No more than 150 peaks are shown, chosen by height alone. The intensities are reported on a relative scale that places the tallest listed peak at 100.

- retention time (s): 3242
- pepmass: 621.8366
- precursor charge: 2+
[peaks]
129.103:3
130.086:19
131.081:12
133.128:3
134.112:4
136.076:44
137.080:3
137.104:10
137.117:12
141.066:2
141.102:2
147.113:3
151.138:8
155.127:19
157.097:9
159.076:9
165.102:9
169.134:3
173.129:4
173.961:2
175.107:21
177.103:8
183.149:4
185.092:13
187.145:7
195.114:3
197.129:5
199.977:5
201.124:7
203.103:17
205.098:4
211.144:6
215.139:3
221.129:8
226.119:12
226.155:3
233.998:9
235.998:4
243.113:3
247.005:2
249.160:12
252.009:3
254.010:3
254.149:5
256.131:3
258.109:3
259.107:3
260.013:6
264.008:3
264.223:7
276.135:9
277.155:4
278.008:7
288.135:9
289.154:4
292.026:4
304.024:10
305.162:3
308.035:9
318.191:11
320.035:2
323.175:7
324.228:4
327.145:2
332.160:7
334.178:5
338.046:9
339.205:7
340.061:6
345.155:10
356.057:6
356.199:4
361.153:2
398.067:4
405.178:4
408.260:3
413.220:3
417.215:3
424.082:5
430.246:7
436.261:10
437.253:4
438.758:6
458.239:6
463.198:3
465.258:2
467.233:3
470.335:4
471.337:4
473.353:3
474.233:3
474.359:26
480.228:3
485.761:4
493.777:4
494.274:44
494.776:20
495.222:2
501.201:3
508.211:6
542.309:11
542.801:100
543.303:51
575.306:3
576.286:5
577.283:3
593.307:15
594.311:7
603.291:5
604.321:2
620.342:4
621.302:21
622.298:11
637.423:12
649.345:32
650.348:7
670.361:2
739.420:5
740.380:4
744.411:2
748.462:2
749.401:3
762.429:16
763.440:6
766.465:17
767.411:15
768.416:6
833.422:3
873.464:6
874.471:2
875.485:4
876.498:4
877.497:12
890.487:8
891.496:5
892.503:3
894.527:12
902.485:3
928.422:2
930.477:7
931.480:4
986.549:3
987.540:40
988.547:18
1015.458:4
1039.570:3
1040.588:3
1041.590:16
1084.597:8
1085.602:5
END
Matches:
#1 SAPPQLPSFYK[Label:13C(6)15N(2)]	99%
Molecular formula: C53[13C]6H87N11[15N]2O16
Calculated mass: 1241.6536 Da
Mass error: +4.1 ppm
Bond coverage: 8 of 10
Protein: ATP-dependent RNA helicase DDX42 (DDX42, Q86XP3)
Residues: 51-61
Species: Homo sapiens
Annotated peaks:
* 155.13 = y_1
* 318.19 = y_2
* 465.26 = y_3
* 649.35 = y_5
* 762.43 = y_6
* 890.49 = y_7
* 987.54 = y_8
* 494.27 = y_8 2+
* 1084.60 = y_9
* 542.80 = y_9 2+
* 159.08 = b_2
* 256.13 = b_3
* 137.12 = y_1-H2O
* 744.41 = y_6-H2O
* 873.46 = y_7-NH3
* 485.76 = y_8-NH3 2+
* 141.07 = b_2-H2O
* 131.08 = a_2
* 332.16 = internal PSF
* 339.21 = internal PQL
* 495.22 = internal PSFY
* 620.34 = internal PPQLPS
* 670.36 = internal PQLPSF
* 136.08 = immonium Y
* 137.08 = immonium Y M+1
* 494.78 = y_8 2+ M+1
* 543.30 = y_9 2+ M+1
* 650.35 = y_5 M+1
* 874.47 = y_7-NH3 M+1
* 891.50 = y_7 M+1
* 892.50 = y_7 M+2
* 988.55 = y_8 M+1
* 1085.60 = y_9 M+1

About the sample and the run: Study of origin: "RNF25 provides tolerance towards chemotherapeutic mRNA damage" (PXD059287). The sample is from Homo sapiens. Sample details: strain: HAP1; material: cells; dose: 5 µM; time: 4 hours; extract: diGly (ubiquitin remnant) peptide enrichment. Proteins were proteolysed with trypsin. Setup: Q Exactive Plus, HCD.